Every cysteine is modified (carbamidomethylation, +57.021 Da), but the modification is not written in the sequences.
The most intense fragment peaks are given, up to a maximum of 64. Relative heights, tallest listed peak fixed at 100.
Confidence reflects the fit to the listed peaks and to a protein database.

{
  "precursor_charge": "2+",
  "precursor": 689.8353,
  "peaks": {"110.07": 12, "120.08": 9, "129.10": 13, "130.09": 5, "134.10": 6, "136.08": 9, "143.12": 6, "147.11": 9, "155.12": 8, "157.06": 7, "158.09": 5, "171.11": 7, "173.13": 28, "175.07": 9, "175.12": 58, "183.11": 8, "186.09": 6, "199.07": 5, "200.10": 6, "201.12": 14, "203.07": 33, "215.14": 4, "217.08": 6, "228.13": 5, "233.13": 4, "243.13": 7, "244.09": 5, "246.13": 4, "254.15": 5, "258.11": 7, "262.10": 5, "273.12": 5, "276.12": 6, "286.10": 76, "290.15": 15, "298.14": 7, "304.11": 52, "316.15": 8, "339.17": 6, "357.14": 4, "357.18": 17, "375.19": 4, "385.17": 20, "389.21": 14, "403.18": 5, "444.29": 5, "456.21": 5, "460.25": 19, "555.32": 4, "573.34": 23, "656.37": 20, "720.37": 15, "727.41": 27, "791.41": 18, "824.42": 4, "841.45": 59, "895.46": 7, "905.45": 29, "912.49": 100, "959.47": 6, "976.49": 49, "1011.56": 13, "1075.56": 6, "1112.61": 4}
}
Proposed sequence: SDTVANAM(ox)LAVDR (prob. 0.99)
Intensity explained: 82%
Bond coverage: 11 of 12
Neutral mass: 1377.656 Da
Stretches of unproven order: S1-D2
Ions assigned:
y1	175.12
y2	290.15
y3	389.21
y4	460.25
y5	573.34
y6	720.37
y7	791.41
y8	905.45
y9	976.49
y10	1075.56
b2	203.07
b3	304.11
b4	403.18
y1-NH3	158.09
y2-NH3	273.12
y5-H2O	555.32
y6-CH4SO	656.37
y7-CH4SO	727.41
y8-CH4SO	841.45
y9-CH4SO	912.49
y9-NH3	959.47
y10-CH4SO	1011.56
y11-CH4SO	1112.61
b3-H2O	286.10
b4-H2O	385.17
b5-H2O	456.21
a2	175.07
a3	276.12
internal-VA-CO	143.12
internal-VA	171.11
internal-TV-CO	173.13
internal-TV-H2O	183.11
internal-AN	186.09
internal-DT-H2O	199.07
internal-TV	201.12
internal-DT	217.08
internal-DTV-H2O	298.14
internal-DTV	316.15

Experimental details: The study covers Spodoptera frugiperda and Trichoplusia ni. Proteins were cut into peptides with trypsin. Fragment m/z values are singly charged equivalents where a charge could be assigned, and as recorded otherwise.